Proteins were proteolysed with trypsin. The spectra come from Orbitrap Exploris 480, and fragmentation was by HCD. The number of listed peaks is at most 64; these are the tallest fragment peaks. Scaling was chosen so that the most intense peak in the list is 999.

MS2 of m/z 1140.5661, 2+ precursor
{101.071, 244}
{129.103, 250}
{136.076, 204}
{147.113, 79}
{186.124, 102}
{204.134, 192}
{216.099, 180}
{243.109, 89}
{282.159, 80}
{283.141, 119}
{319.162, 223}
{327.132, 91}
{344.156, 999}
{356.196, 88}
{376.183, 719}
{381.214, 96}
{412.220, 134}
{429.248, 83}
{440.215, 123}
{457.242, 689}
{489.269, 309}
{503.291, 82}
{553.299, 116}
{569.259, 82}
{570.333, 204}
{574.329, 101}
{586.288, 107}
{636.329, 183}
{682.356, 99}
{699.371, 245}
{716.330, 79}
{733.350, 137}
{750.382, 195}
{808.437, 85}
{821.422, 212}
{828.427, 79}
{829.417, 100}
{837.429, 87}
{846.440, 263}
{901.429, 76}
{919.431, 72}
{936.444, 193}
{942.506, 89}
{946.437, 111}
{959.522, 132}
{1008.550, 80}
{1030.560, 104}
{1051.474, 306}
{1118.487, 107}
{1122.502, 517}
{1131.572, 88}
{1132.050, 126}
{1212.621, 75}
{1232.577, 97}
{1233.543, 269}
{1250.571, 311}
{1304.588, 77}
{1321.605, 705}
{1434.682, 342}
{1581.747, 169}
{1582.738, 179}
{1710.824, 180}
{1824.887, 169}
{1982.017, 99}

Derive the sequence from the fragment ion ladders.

Given a precursor m/z of 1140.5661 and a charge of 2+, the neutral mass equals 2279.118 Da.

y ladder from the C-terminus, baseline water + proton = 19.018:
y1 147.113: +128.095 = K
y2 204.134: +57.021 = G
y3 319.162: +115.028 = a gap consistent with D
y4 376.183: +57.021 = G
y5 489.269: +113.086 = L/I
y6 636.329: +147.060 = F
y7 750.382: +114.053 = N
y8 821.422: +71.040 = A
y9 936.444: +115.022 = D
y10 1051.474: +115.030 = D
y11 1122.502: +71.028 = A
y12 1250.571: +128.069 = Q
y13 1321.605: +71.034 = A
y14 1434.682: +113.077 = L/I
y15 1581.747: +147.065 = F
Taking the last y ion from MH+ leaves 698.38 = a gap, left open

b ladder as read from the N-terminus, with a proton (1.007) as the base:
b2 216.099: +215.092 = a mass that would fit N + T, or Q + S
b3 344.156: +128.057 = Q
b4 457.242: +113.086 = L/I
b5 570.333: +113.091 = L/I
b6 699.371: +129.038 = E
b7 846.440: +147.069 = F
b8 959.522: +113.082 = L/I
b9 1030.560: +71.038 = A

Result: [215.092]QLLEFLAQADDANFLG[115.028]GK, incomplete where a mass is shown. L stands for leucine or isoleucine, which have the same mass.

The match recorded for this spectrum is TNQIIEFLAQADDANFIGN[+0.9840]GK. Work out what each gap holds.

215.092 Da is TN, whose residues add up to 215.091.
115.028 Da is N[+0.9840], whose residues add up to 115.027.
Calculated mass 2279.107 Da; observed 2279.118 Da.

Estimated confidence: 0.99
Peaks accounted for: 101.071 imm. Q, 129.103 y(1)-H2O, 147.113 y(1), 186.124 y(2)-H2O, 204.134 y(2), 216.099 b(2), 243.109 int NQ, 319.162 y(3), 327.132 b(3)-NH3, 344.156 b(3), 356.196 int NQI, 376.183 y(4), 429.248 a(4), 440.215 b(4)-NH3, 457.242 b(4), 489.269 y(5), 503.291 int IIEF, 553.299 b(5)-NH3, 570.333 b(5), 636.329 y(6), 699.371 b(6), 733.350 y(7)-NH3, 750.382 y(7), 821.422 y(8), 828.427 b(7)-H2O, 829.417 b(7)-NH3, 846.440 b(7), 919.431 y(9)-NH3, 936.444 y(9), 942.506 b(8)-NH3, 959.522 b(8), 1030.560 b(9), 1051.474 y(10), 1122.502 y(11), 1131.572 prec-H2O^2+, 1132.050 prec-NH3^2+, 1212.621 b(11)-NH3, 1232.577 y(12)-H2O, 1233.543 y(12)-NH3, 1250.571 y(12), 1304.588 y(13)-NH3, 1321.605 y(13), 1434.682 y(14), 1581.747 y(15), 1582.738 y(15) isotope, 1710.824 y(16)